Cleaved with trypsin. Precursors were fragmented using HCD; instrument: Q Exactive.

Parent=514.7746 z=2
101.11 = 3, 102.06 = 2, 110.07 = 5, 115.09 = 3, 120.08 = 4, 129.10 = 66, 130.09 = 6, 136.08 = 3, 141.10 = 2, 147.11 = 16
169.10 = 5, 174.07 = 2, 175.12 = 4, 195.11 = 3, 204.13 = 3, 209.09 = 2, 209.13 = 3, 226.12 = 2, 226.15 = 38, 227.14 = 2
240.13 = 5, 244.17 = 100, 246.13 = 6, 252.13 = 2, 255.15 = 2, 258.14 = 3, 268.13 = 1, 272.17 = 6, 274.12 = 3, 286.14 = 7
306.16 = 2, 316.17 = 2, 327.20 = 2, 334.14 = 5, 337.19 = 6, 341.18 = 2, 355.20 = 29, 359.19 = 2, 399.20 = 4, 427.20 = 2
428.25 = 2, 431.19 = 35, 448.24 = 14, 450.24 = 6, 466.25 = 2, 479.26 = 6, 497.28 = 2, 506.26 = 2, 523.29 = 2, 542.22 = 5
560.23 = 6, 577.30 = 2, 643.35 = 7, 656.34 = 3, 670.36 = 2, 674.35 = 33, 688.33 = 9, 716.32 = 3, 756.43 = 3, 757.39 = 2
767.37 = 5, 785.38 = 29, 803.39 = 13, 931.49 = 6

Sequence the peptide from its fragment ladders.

A neutral mass of 1027.535 Da follows from the precursor at m/z 514.7746 with charge 2+.

With water plus a proton (19.018) as the starting point, the y ladder from the C-terminus reads:
y1 147.11: +128.09 = K
y2 244.17: +97.06 = P
y3 359.19: +115.02 = D
y4 506.26: +147.07 = F
y5 577.30: +71.04 = A
y6 674.35: +97.05 = P
y7 803.39: +129.04 = E
y8 931.49: +128.10 = K
Remainder from the last y ion to MH+: 97.05 = P

b series from the N-terminal end, starting value H+ (1.007):
b2 226.15: +225.14 = a gap that fits K + P (order open)
b3 355.20: +129.05 = E
b5 523.29: +168.09 = a gap that fits A + P (order open)
b6 670.36: +147.07 = F
b7 785.38: +115.02 = D
Last b ion to MH+ minus water: 225.15 = a gap that fits K + P (order open)

Answer: the peptide is PKEPAFDPK, with calculated mass 1027.534 Da.

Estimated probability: 99%
Annotated peaks:
101.11	imm K
102.06	imm E
120.08	imm F
129.10	y(1)-H2O
130.09	y(1)-NH3
141.10	int PA-CO
147.11	y(1)
169.10	int PA
209.13	b(2)-NH3
226.15	b(2)
227.14	y(2)-NH3
240.13	int KE-H2O
244.17	y(2)
258.14	int KE
316.17	int PAF
327.20	a(3)
334.14	int AFD
337.19	b(3)-H2O
341.18	y(3)-H2O
355.20	b(3)
359.19	y(3)
431.19	int PAFD
466.25	y(8)^2
506.26	y(4)
523.29	b(5)
577.30	y(5)
656.34	y(6)-H2O
670.36	b(6)
674.35	y(6)
757.39	a(7)
767.37	b(7)-H2O
785.38	b(7)
803.39	y(7)
931.49	y(8)